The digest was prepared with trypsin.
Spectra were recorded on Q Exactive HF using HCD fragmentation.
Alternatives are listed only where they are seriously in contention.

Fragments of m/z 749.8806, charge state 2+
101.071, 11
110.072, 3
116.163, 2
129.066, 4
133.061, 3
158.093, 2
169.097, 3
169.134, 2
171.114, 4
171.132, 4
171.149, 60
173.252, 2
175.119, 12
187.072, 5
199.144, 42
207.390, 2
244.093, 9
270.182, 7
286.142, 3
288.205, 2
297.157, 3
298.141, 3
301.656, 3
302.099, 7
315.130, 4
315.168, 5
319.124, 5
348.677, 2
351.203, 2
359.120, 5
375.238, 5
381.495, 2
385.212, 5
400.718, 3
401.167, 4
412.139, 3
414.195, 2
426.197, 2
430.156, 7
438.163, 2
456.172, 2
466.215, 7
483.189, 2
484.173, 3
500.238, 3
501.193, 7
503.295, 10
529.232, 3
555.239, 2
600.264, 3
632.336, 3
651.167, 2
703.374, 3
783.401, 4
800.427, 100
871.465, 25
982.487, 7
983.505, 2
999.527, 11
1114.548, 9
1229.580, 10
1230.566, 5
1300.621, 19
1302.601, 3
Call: VVADDQAPAEQSLR (99%)
Modified residues: none; Formula: C62H103N19O24; Calculated mass: 1497.7423 Da; Mass error: +2.9 ppm; Matched intensity: 83%; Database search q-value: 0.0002; Observed mass: 1497.747 Da; Stretches of unproven order: none
Fragment annotation: 800.427 = y7+, 171.149 = a2+, 199.144 = b2+, 871.465 = y8+, 1300.621 = y12+, 175.119 = y1+, 101.071 = imm Q, 999.527 = y9+, 1229.580 = y11+, 503.295 = y4+, 1114.548 = y10+, 244.093 = int DQ, 302.099 = int ADD, 430.156 = int ADDQ, 982.487 = y9-NH3+, 270.182 = b3+, 359.120 = int DDQ, 375.238 = y3+, 385.212 = b4+, 187.072 = int AD, 401.167 = int VADD, 315.130 = int DQA, 783.401 = y7-NH3+, 171.114 = int VA, 500.238 = b5+, 400.718 = y7++, 297.157 = int QAP, 703.374 = y6+, 298.141 = int PAE, 286.142 = int VAD, 632.336 = y5+, 169.097 = int AP, 426.197 = int PAEQ, 288.205 = y2+, 158.093 = y1-NH3+